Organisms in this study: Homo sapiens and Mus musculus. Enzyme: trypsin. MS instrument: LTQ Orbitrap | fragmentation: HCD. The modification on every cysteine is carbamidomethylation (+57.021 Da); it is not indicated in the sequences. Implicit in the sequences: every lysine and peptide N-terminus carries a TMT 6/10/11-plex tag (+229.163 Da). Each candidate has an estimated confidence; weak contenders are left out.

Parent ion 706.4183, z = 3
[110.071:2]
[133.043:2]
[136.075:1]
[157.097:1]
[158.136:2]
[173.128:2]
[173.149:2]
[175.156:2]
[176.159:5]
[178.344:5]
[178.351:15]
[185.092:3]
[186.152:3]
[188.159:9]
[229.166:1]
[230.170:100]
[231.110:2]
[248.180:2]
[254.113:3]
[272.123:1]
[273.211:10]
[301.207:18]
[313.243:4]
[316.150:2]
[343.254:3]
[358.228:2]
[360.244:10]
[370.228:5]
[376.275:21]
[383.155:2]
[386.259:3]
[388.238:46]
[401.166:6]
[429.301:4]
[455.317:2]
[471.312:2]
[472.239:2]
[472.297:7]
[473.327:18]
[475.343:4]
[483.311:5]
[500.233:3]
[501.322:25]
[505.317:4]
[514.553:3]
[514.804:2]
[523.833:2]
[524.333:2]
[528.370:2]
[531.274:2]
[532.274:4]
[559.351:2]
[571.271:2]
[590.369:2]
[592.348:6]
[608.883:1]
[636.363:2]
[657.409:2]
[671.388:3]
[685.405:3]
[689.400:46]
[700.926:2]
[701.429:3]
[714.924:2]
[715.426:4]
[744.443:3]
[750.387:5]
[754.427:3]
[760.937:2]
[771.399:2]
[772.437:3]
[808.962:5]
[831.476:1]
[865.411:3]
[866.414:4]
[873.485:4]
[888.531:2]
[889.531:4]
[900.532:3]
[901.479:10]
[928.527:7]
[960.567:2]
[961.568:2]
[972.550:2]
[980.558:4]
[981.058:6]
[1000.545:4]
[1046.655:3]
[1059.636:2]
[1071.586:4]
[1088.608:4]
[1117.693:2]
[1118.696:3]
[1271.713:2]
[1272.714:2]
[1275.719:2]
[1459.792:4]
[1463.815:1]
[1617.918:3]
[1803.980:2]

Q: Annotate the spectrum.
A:
mz,ion
376.275,y1 +K
505.317,y2 +E
592.348,y3 +S
689.400,y4 +P
1046.655,y5 +K
523.833,y5(2+)
1117.693,y6 +A
559.351,y6(2+)
608.883,y7(2+) +V
808.962,y11(2+)
301.207,b1 +A
388.238,b2 +S
501.322,b3 +L
685.405,b5 +PS
772.437,b6 +S
901.479,b7 +E
1000.545,b8 +V
1071.586,b9 +A
714.924,b10(2+) +K
671.388,y4-H2O
370.228,b2-H2O
483.311,b3-H2O
754.427,b6-H2O
273.211,a1
360.244,a2
473.327,a3
657.409,a5
744.443,a6
873.485,a7
972.550,a8
157.097,internal PS-CO
185.092,internal PS
254.113,internal PSS-H2O
272.123,internal PSS
316.150,internal SEV
401.166,internal PSSE
429.301,internal AK
455.317,internal KP
500.233,internal PSSEV
528.370,internal VAK
571.271,internal PSSEVA
230.170,cleaved tag
524.333,y5(2+) isotope
1118.696,y6 isotope

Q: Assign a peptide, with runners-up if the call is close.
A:
- ASLPSSEVAKPSEK (0.99)